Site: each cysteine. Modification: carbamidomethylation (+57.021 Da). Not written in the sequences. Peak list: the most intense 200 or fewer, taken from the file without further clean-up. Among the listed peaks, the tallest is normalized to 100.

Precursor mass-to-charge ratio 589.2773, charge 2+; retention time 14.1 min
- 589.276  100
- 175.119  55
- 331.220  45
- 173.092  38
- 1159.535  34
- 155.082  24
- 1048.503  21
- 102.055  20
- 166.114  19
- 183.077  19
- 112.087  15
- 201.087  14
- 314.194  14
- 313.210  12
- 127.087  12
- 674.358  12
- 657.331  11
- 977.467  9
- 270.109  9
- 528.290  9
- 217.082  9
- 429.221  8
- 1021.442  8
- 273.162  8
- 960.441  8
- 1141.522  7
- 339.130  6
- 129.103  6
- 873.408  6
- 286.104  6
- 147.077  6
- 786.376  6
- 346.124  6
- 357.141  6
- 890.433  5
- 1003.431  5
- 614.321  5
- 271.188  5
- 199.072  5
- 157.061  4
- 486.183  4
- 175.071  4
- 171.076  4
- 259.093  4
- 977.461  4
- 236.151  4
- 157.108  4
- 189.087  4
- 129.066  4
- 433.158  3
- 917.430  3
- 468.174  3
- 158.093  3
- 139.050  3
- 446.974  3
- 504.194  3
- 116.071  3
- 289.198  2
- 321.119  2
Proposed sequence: EASSEEVDRR (99%)
Formula: C45H76N16O21; Error: +2.5 ppm; Intensity explained: 74%; From protein: Collagen alpha-1(VI) chain (COL6A1, A0A3Q2KM06); Residues: 928-937; Residues the ladder does not order: S4-E5, E6-D8
Peak identities:
102.055 → a(1)
112.087 → imm R-NH3
147.077 → int SS-CO
157.061 → int SS-H2O
157.108 → y(1)-H2O
158.093 → y(1)-NH3
173.092 → a(2)
175.071 → int SS
175.119 → y(1)
183.077 → b(2)-H2O
189.087 → int SE-CO
199.072 → int SE-H2O
201.087 → b(2)
217.082 → int SE
259.093 → int EE
270.109 → b(3)-H2O
313.210 → y(2)-H2O
314.194 → y(2)-NH3
331.220 → y(2)
346.124 → int SEE
357.141 → b(4)-H2O
429.221 → y(3)-NH3
433.158 → int SSEE
486.183 → b(5)-H2O
504.194 → b(5)
528.290 → y(4)-NH3
589.276 → precursor^2
657.331 → y(5)-NH3
674.358 → y(5)
786.376 → y(6)-NH3
873.408 → y(7)-NH3
890.433 → y(7)
960.441 → y(8)-NH3
977.467 → y(8)
1003.431 → b(9)
1048.503 → y(9)

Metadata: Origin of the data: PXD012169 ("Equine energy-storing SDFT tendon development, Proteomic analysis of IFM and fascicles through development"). organism=Equus caballus. Recorded for this sample: material: superficial digital flexor tendon fascicles; time: foetus (6-9 months gestation). The proteins underwent trypsin digestion. Instrument of acquisition: Q Exactive.